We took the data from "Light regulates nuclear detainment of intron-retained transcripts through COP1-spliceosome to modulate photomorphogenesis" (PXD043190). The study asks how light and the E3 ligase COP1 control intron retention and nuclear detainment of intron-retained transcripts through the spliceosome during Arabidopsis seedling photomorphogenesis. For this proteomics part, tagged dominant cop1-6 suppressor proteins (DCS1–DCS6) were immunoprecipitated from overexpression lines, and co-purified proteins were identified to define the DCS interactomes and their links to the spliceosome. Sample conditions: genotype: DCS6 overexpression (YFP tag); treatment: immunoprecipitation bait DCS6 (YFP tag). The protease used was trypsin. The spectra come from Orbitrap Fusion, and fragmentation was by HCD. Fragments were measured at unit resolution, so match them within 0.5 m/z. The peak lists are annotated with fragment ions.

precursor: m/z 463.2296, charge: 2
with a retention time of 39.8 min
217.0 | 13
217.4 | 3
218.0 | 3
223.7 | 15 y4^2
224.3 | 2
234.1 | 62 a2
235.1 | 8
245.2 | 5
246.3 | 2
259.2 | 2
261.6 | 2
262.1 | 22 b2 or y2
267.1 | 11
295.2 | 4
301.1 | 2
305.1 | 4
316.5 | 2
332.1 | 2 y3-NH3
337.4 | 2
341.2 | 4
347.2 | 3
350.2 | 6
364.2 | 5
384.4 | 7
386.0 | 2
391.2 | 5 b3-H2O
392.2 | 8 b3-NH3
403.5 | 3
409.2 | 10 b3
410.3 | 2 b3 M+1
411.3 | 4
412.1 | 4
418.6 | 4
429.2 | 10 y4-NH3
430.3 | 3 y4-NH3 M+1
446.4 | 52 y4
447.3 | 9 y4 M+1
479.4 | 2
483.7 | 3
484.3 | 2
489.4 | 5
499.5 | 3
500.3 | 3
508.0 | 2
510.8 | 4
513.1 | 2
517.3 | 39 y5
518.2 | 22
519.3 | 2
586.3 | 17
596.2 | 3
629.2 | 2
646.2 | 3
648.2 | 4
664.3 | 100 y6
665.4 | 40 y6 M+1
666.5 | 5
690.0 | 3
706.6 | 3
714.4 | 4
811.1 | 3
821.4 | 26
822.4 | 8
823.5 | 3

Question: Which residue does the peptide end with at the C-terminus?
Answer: Arginine (R).

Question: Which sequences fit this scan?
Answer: NFFAPSSR (prob. 0.98)

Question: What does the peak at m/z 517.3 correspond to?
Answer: The ion y5 accounts for m/z 517.3: the last 5 residues (APSSR), charge 1+.

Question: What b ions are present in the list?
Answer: b3.

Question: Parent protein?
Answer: 1,4-alpha-glucan-branching enzyme 2-2, chloroplastic/amyloplastic (SBE2.2, Q9LZS3), residues 349 to 356 (shared; other genes: 6).

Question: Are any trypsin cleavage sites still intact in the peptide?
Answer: Missed cleavages: none.